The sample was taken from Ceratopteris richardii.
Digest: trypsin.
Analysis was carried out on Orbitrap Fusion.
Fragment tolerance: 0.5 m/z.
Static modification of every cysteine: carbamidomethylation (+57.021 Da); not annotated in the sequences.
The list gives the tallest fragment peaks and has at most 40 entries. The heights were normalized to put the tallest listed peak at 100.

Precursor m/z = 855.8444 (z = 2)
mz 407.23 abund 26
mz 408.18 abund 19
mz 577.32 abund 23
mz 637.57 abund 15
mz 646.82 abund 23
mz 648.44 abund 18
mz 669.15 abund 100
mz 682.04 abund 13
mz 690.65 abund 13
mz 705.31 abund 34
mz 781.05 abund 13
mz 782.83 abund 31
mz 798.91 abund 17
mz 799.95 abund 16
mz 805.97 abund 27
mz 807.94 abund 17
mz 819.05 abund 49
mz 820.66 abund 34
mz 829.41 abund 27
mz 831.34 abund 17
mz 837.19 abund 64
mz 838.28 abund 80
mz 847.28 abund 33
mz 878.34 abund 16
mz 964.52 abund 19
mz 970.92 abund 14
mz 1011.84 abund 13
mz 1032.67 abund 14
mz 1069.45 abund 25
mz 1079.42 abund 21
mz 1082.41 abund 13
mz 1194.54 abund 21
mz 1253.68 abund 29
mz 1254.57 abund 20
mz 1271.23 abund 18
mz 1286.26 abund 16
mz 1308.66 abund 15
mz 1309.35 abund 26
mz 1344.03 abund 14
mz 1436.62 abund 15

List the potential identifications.
GGCGADNDSGDGAGIMTR
P(correct): 0.99
Could also be: none in contention

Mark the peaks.
y3 (407.23); y5 (577.32); y6 (648.44); y7 (705.31); y8 (820.66); y10 (964.52); y11 (1079.42); y13 (1308.66); y14 2+ (690.65); y15 (1436.62); y16 2+ (798.91); p-H2O 2+ (847.28)

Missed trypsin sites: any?
No missed cleavages.

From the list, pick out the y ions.
y3, y5, y6, y7, y8, y10, y11, y13, y14, y15 and y16.

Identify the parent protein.
glutamate synthase (ferredoxin) (KP509_38G027700, A0A8T2Q2J3), residues 130 to 147.

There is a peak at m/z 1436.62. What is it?
The identity of the m/z 1436.62 peak is y15: the last 15 residues (GADNDSGDGAGIMTR), charge 1+.